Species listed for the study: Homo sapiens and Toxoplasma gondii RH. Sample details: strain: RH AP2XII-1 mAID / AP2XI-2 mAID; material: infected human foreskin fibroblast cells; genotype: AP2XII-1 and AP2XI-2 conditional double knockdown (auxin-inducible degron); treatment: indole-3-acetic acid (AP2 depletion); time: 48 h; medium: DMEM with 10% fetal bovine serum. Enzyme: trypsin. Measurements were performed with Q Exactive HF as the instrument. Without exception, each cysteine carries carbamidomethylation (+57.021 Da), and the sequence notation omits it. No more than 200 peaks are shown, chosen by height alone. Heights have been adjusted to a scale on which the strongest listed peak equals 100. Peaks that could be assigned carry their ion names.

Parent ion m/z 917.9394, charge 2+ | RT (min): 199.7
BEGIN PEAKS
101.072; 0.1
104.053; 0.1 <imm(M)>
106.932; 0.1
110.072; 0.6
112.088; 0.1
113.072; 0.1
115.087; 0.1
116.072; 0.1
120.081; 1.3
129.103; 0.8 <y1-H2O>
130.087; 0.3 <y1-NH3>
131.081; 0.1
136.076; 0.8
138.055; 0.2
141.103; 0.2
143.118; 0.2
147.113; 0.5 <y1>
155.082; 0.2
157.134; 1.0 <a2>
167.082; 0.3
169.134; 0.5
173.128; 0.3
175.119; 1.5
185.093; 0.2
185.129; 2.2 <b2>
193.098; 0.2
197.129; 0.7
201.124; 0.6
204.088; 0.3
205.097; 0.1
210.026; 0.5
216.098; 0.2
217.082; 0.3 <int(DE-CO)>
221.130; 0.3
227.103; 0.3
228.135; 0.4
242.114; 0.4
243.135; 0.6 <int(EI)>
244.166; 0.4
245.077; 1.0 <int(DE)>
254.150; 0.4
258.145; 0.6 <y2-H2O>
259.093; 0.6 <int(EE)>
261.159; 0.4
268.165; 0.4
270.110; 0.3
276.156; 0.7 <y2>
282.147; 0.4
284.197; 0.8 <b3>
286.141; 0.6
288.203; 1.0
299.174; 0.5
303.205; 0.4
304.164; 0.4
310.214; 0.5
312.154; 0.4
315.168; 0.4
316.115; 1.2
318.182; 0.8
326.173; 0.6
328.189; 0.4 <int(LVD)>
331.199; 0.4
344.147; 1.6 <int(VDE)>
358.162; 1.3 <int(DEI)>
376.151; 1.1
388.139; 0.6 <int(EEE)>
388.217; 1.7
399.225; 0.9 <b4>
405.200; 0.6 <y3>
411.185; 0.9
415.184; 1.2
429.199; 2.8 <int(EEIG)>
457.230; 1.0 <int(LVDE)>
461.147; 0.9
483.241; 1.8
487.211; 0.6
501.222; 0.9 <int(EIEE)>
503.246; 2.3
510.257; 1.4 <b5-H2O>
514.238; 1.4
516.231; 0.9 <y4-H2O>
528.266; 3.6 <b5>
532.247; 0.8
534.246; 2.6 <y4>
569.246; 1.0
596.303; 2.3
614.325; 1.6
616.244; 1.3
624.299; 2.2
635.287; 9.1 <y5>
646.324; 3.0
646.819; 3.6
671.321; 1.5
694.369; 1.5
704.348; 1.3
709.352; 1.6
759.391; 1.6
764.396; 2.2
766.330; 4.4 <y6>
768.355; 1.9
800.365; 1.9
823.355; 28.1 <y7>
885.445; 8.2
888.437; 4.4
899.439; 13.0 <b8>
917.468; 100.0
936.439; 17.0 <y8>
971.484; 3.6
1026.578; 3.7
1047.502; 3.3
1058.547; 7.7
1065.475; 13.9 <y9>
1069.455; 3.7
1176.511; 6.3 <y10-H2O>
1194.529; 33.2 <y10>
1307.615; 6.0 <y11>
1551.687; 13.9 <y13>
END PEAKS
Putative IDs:
- ALVDEIEEIGMTEEEK, probability 0.99
Chemical formula: C77H127N17O32S | Precursor error: +4.8 ppm | Intensity explained: 47% | Backbone bonds with an ion: 14 of 15 | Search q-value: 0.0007 | Organism: Toxoplasma gondii | Specificity: one end was not made by the enzyme